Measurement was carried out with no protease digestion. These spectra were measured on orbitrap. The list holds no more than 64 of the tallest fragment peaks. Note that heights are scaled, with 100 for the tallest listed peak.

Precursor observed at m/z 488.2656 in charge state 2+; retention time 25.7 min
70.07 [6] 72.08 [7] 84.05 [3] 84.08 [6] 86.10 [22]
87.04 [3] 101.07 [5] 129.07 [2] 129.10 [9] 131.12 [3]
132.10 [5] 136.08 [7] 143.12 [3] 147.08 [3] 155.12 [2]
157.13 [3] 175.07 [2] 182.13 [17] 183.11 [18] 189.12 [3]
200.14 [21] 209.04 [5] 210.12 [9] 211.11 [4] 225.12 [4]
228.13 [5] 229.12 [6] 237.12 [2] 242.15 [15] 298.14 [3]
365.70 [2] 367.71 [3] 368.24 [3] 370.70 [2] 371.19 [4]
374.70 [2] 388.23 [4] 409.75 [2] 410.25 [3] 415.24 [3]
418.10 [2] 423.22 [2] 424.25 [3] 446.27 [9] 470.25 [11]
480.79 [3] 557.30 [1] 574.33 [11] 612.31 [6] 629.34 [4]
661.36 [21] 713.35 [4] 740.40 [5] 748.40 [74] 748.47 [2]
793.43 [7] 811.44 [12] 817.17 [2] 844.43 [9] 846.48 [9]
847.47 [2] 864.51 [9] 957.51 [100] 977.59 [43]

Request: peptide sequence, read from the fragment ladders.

The precursor ion at m/z 488.2656 carries charge 2+, so its neutral mass is 974.517 Da.

y ladder as read from the C-terminus, with water plus a proton (19.018) as the base:
y1 132.10: +113.08 = L/I
y2 189.12: +57.02 = G
y4 446.27: +257.15 = maybe E + K, or R + T; order not shown
y5 574.33: +128.06 = Q
y6 661.36: +87.03 = S
y7 748.40: +87.04 = S
y8 847.47: +99.07 = V
Gap from the last y ion to MH+: 128.05 = Q

Reading the b ions from the N-terminus, with a proton (1.007) as the start:
b2 228.13: +227.12 = maybe A + R, or L/I + N, or Q + V; order not shown
b? 844.43: +616.30 = an unread stretch
Interval from the last b ion to the full peptide (MH+ less H2O): 113.08 = L/I

Result: QVSSQ[257.15 Da]GL, incomplete where a mass is shown. L = Leu or Ile.

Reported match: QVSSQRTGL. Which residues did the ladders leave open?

257.15 = RT (calculated 257.149)
The peptide's calculated mass is 974.515 Da.

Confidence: 99%
Ion assignments: 72.08 [imm V], 84.05 [imm Q-NH3], 86.10 [imm L/I], 101.07 [a1], 132.10 [y1], 189.12 [y2], 200.14 [a2], 210.12 [b2-H2O], 211.11 [b2-NH3], 228.13 [b2], 298.14 [b3-NH3], 365.70 [y7-H2O 2+], 374.70 [y7 2+], 446.27 [y4], 557.30 [y5-NH3], 574.33 [y5], 661.36 [y6], 748.40 [y7], 844.43 [b8], 847.47 [y8]